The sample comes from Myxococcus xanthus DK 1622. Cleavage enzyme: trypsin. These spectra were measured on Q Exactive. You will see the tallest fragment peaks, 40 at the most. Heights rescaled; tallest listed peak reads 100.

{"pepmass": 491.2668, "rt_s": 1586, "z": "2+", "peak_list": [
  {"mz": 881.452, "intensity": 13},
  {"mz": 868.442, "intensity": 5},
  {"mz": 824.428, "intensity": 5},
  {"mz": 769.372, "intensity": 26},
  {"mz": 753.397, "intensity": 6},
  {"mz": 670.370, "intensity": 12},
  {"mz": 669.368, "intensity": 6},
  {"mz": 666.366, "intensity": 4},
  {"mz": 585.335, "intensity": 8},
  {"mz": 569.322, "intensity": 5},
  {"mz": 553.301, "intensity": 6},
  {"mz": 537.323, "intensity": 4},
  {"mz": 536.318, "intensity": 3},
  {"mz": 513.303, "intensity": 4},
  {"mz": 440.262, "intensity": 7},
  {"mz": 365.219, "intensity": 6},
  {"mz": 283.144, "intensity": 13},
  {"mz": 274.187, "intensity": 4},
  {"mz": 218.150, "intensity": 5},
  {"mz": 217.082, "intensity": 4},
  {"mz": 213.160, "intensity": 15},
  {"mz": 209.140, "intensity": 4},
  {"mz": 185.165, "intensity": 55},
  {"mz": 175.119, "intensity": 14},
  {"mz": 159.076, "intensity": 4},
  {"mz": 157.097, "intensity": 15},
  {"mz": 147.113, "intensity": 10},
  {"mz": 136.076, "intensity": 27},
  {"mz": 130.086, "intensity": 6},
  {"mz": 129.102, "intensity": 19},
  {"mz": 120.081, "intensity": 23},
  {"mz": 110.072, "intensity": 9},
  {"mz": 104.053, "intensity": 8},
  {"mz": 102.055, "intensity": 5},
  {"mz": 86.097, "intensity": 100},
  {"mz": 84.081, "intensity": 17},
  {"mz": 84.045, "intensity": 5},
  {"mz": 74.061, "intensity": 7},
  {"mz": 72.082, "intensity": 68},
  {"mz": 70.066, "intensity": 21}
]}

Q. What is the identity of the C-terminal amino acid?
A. Lysine, written K.

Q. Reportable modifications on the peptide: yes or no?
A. No, none.

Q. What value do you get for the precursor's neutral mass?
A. The neutral mass is 980.519 Da, from (m/z − 1.00728) × 2.

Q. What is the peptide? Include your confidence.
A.
1) IVTDSTFAK	0.99

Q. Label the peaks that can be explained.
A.
86.097	imm(L/I)
72.082	imm(V)
185.165	a2
769.372	y7
120.081	imm(F)
129.102	y1-H2O
84.081	imm(K-NH3)
213.160	b2
147.113	y1
74.061	imm(T)
553.301	y5
365.219	y3
130.086	y1-NH3
868.442	y8
218.150	y2
217.082	internal TD

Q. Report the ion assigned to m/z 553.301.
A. What appears at m/z 553.301 is y5, namely the last 5 residues (STFAK), charge 1+.

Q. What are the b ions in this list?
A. b2.